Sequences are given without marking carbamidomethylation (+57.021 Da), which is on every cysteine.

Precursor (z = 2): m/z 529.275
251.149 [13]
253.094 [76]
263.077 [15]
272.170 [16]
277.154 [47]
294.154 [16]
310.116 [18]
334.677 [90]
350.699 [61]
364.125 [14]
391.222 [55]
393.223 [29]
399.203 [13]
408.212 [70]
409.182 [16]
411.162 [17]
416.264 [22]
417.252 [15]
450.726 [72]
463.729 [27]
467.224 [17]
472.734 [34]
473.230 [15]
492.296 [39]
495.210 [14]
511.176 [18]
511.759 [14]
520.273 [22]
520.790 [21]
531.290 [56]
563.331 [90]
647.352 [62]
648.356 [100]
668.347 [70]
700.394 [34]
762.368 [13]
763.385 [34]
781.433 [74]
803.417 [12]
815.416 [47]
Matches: {"LEDHAVFAR": "very strong, 99%"}
Modified residues: none | Formula: C47H72N14O14 | Monoisotopic mass: 1056.5352 Da | Share of listed intensity explained: 31% | Backbone bonds with an ion: 6 of 8 | Taxon: Myxococcus xanthus | Stretches of unproven order: F7-R9
Assigned peaks: 350.699 y(6)++; 393.223 y(3); 399.203 y(7)-H2O++; 408.212 y(7)++; 463.729 y(8)-H2O++; 472.734 y(8)++; 492.296 y(4); 520.273 precursor-H2O++; 563.331 y(5); 700.394 y(6); 815.416 y(7)

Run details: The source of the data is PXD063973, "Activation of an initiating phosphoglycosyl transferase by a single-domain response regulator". The material is from Myxococcus xanthus DK 1622. Experimental condition: strain: DK1622 background; material: cells. The proteins had been digested by trypsin. Tandem mass spectra were obtained on Orbitrap Exploris 480 by means of HCD fragmentation.